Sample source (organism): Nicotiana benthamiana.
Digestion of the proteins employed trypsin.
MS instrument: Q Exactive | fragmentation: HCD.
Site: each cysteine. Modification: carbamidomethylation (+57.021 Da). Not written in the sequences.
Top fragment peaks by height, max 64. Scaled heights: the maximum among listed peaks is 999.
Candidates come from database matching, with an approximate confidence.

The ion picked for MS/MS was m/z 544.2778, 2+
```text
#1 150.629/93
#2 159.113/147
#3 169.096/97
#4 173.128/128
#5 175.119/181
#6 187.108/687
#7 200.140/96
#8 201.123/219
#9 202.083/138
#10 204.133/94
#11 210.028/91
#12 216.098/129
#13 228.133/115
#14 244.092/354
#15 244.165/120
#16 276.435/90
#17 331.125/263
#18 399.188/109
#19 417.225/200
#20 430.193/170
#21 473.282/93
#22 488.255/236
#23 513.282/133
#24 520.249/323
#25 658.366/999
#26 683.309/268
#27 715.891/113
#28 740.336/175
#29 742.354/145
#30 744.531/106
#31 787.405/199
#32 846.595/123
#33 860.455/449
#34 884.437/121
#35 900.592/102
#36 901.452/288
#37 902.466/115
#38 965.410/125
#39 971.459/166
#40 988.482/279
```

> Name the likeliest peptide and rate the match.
{"VSNELGAGNAR": "almost certain"}

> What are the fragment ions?
159.113 a2, 169.096 b2-H2O, 175.119 y1, 187.108 b2, 202.083 internal-SN, 216.098 internal-NE-CO, 244.092 internal-NE, 331.125 internal-SNE, 417.225 y4, 430.193 b4, 488.255 y5, 658.366 y7, 787.405 y8, 901.452 y9, 971.459 y10-NH3, 988.482 y10

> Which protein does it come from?
Protein DETOXIFICATION (LOC104215836, A0A1U7VGN5, Nicotiana sylvestris), residues 327 to 337 (other genes whose proteins hold it: 1).

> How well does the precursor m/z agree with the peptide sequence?
Calculated m/z 544.2782 implies an error of -0.7 ppm.

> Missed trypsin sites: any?
Count: 0.

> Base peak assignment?
The m/z 658.366 peak is y7, meaning the last 7 residues (LGAGNAR), charge 1+.